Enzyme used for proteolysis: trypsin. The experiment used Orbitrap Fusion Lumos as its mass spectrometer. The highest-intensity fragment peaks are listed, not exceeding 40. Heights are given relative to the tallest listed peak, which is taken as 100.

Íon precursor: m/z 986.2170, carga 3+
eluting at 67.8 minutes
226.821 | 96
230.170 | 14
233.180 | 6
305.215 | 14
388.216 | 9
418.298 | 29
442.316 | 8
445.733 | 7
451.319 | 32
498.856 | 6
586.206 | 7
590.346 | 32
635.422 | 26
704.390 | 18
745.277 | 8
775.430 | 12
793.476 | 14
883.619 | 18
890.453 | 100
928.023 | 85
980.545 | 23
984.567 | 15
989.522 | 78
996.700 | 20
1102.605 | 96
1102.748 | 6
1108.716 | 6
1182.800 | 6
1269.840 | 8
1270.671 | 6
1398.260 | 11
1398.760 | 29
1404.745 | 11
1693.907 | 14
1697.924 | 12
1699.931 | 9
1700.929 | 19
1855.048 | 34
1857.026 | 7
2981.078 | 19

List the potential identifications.
(tmtpro)-LGDNADVIPGDSNDSSVLK(tmtpro)K(tmtpro)
Assignment confidence: confident, 99%

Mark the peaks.
305.215,intact tag
418.298,b1
442.316,y2^2+
451.319,y1
498.856,y3^2+
586.206,internal PGDSND
590.346,b3
635.422,y6^2+
704.390,b4
775.430,b5
793.476,y9^2+
883.619,y2
890.453,b6
928.023,y12^2+
980.545,precursor-NH3^3+
984.567,y13^2+
989.522,b7
996.700,y3
1102.605,b8
1182.800,y5
1269.840,y6
1855.048,y12

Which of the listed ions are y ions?
y1, y2, y3, y5, y6, y9, y12 and y13.

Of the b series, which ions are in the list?
b1, b3, b4, b5, b6, b7 and b8.

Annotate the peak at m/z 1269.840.
That's y6 at m/z 1269.840, in other words the last 6 residues (SSVLKK), charge 1+.

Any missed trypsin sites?
Missed cleavages: 1; C-terminal to K19.